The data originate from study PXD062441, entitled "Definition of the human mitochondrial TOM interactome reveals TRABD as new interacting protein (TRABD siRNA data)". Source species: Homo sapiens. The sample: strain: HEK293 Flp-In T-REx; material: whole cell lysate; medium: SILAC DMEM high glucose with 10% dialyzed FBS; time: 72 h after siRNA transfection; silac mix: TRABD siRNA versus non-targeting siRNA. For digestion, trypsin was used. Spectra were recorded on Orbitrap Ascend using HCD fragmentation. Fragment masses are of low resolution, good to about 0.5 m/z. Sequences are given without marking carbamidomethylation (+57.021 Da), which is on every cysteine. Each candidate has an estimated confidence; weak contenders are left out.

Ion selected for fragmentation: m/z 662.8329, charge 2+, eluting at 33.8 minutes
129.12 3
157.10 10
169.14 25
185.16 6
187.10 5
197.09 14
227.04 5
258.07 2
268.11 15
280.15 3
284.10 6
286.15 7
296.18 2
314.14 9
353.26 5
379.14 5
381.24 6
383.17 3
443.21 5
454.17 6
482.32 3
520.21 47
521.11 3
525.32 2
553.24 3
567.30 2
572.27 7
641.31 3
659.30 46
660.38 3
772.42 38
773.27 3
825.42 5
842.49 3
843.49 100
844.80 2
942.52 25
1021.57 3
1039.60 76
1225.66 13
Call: VGEPVALSEEER[Label:13C(6)15N(4)]
Estimated confidence: 99%
Modified residues: a heavy SILAC label on R12 | Elemental formula: C49[13C]6H91N11[15N]4O22 | Calculated monoisotopic mass: 1323.6546 Da | Precursor error: -2.5 ppm | Cleavages seen: 11 of 11 | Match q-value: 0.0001 | Source protein: Splicing factor 3B subunit 2 (SF3B2, Q13435) | Position in protein: 135-146 | Organism: Homo sapiens | Neutral mass: 1323.651 Da | Order not fixed by the main ion series: none
Peak identities: {"y7": 843.49, "y9": 1039.60, "y9 2+": 520.21, "y5": 659.30, "y6": 772.42, "y8": 942.52, "b3-H2O": 268.11, "y11": 1225.66, "b2": 157.10, "y2": 314.14, "b3": 286.15, "y4": 572.27, "y1": 185.16, "y3": 443.21, "y7-H2O": 825.42, "b4": 383.17, "y9-H2O": 1021.57, "b6": 553.24, "b5": 482.32, "y5 13C": 660.38, "y6 13C": 773.27, "a2": 129.12, "y5-H2O": 641.31, "a3": 258.07, "a6": 525.32, "y2-H2O": 296.18}